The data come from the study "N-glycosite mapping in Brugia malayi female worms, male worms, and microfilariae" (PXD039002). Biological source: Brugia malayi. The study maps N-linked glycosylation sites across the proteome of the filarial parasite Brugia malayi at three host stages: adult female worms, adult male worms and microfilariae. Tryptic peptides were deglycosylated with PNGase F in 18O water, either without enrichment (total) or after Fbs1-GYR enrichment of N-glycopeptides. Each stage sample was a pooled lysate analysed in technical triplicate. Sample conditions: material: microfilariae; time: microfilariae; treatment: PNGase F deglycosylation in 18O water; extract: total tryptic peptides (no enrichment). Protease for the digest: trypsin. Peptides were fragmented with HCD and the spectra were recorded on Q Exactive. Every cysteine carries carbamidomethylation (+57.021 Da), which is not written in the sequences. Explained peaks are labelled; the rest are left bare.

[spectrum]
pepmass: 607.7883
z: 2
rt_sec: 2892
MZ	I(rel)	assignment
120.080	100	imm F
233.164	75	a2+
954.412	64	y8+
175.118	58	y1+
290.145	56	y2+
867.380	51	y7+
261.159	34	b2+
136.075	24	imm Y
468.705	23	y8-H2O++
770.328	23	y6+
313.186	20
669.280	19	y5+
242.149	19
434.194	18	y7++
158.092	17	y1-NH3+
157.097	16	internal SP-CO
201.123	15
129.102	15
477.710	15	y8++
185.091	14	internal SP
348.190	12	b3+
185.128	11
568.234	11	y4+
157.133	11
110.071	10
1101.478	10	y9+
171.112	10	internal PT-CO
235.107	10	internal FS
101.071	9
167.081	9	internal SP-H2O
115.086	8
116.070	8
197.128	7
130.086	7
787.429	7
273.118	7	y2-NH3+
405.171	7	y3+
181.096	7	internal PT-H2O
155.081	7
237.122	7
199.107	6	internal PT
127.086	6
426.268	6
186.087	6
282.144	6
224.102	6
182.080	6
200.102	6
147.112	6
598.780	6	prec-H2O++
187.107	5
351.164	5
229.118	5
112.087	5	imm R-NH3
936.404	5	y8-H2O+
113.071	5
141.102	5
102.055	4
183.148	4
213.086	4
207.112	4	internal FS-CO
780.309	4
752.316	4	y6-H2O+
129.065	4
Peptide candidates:
1. IFSPTTYDDR	firm, 99%
Modified residues: none
Molecular formula: C54H79N13O19
Error: +0.4 ppm
Backbone bonds with an ion: 9 of 9
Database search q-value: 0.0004
Protein: Innexin (bma-inx-3, A0A0K0JAN5)
Position in protein: 14-23
Order not fixed by the main ion series: none